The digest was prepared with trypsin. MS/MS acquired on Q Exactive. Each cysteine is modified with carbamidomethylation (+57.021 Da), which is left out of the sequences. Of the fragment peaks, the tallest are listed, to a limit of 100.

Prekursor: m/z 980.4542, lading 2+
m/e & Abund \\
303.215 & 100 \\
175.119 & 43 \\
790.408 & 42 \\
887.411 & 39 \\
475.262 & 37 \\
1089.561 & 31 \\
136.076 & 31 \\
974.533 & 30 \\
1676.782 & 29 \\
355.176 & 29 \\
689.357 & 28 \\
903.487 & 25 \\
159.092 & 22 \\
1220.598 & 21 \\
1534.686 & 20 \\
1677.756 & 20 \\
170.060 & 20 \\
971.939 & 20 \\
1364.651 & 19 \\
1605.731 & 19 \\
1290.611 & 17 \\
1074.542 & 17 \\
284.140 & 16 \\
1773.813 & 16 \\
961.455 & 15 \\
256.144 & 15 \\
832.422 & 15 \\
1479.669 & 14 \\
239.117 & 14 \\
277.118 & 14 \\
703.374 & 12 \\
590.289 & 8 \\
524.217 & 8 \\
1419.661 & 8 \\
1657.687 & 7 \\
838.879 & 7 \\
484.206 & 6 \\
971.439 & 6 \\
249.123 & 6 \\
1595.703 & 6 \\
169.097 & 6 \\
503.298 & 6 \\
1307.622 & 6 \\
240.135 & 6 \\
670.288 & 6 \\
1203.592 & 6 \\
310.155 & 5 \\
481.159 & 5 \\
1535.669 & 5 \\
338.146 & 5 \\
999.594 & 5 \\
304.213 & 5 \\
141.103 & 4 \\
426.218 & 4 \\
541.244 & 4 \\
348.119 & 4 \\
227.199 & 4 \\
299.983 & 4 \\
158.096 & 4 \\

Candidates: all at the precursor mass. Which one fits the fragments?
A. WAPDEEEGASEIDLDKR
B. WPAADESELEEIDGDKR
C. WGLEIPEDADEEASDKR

B, peptide WPAADESELEEIDGDKR.

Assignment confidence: 99%
Fragment ions: 141.103 -> PA-CO internal; 159.092 -> imm. W; 169.097 -> PA internal; 175.119 -> y1; 240.135 -> PAA internal; 256.144 -> a2; 284.140 -> b2; 303.215 -> y2; 355.176 -> b3; 426.218 -> b4; 475.262 -> y4; 484.206 -> PAADE internal; 541.244 -> b5; 590.289 -> y5; 670.288 -> b6; 703.374 -> y6; 832.422 -> y7; 838.879 -> y15++; 887.411 -> y16++; 961.455 -> y8; 971.439 -> precursor-H2O++; 971.939 -> precursor-NH3++; 1074.542 -> y9; 1203.592 -> y10; 1290.611 -> y11; 1419.661 -> y12; 1534.686 -> y13; 1605.731 -> y14; 1657.687 -> b15; 1773.813 -> y16